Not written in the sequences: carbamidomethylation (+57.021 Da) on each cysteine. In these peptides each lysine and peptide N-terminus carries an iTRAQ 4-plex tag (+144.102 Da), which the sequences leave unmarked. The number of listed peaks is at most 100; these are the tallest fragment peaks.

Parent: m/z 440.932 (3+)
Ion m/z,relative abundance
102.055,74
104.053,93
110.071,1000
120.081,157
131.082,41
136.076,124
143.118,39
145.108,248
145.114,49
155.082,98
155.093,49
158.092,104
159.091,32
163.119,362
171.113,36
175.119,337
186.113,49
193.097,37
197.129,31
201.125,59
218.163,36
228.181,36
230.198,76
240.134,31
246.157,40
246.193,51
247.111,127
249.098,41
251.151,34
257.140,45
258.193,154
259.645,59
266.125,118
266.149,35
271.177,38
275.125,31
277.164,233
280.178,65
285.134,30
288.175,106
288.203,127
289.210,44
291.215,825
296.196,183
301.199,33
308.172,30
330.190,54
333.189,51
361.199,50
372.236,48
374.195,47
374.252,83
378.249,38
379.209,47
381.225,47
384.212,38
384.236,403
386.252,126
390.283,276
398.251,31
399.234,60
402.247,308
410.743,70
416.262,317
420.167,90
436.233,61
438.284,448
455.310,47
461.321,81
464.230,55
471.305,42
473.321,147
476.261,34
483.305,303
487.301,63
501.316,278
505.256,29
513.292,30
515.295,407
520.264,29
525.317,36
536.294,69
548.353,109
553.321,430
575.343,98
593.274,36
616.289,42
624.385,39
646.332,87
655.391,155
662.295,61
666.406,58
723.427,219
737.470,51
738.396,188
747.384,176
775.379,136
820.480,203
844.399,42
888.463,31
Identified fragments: {"175.119": "y1 +R", "288.203": "y2 +L", "416.262": "y3 +Q", "553.321": "y4 +H", "277.164": "y4^2", "666.406": "y5 +I", "723.427": "y6 +G", "820.480": "y7 +P", "410.743": "y7^2", "258.193": "b1 +I", "402.247": "b3 +GS", "501.316": "b4 +V", "655.391": "b6 +PG", "158.092": "y1-17", "271.177": "y2-17", "398.251": "y3-18", "399.234": "y3-17", "536.294": "y4-17", "384.236": "b3-18", "483.305": "b4-18", "230.198": "a1", "374.252": "a3", "473.321": "a4", "143.118": "int. GI-28", "155.082": "int. PG", "171.113": "int. GI", "197.129": "int. VP", "251.151": "int. IH", "266.125": "int. HQ", "308.172": "int. GIH", "379.209": "int. IHQ", "436.233": "int. GIHQ", "110.071": "immonium H", "145.108": "intact tag"}
ID: IGSVPGIHQLR
Confidence in the match: 0.99
Monoisotopic mass: 1319.7796 Da
Share of listed intensity explained: 49%
Backbone bonds with an ion: 9 of 10
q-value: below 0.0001
Taxon: Mus musculus
Precursor neutral mass: 1319.774 Da

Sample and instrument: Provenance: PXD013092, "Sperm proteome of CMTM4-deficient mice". Sample species: Mus musculus. The sample: material: sperm; itraq mix: Cmtm4 knockout and wild type. Digestion of the proteins employed trypsin. Spectra from Q Exactive.